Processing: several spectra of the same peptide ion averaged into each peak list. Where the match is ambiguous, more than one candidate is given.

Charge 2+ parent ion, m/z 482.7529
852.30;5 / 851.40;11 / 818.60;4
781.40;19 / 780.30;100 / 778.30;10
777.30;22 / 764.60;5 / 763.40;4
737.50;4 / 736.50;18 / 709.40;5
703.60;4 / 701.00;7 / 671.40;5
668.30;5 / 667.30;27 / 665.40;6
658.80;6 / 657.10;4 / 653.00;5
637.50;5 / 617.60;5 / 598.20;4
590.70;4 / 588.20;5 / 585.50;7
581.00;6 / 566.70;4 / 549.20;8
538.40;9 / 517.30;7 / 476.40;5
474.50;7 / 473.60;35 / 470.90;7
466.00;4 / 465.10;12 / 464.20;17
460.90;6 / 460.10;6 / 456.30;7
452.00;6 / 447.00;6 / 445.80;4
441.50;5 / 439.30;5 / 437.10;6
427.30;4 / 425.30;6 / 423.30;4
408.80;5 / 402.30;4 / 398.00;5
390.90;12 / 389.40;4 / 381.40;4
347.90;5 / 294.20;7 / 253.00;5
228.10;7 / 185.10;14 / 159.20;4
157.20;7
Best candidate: LALEDEFK, high
Modifications: none
Chemical formula: C44H69N9O15
Theoretical neutral mass: 963.4913 Da
Matched intensity: 46%
Bond coverage: 6 of 7
Protein match: DNA-directed RNA polymerase III subunit RPC2 (rpc2, Q10233)
Taxon: Schizosaccharomyces pombe
Stretches of unproven order: F7-K8
Peaks accounted for: 157.20 (a2) | 185.10 (b2) | 294.20 (y2) | 390.90 (y6++) | 423.30 (y3) | 427.30 (b4) | 473.60 (precursor-H2O++) | 538.40 (y4) | 667.30 (y5) | 668.30 (y5 isotope) | 671.40 (b6) | 780.30 (y6) | 781.40 (y6 isotope) | 851.40 (y7) | 852.30 (y7 isotope)

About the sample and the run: Sample: Schizosaccharomyces pombe. Ion dissociation was performed by CID. Fragment m/z values are accurate only to about 0.5.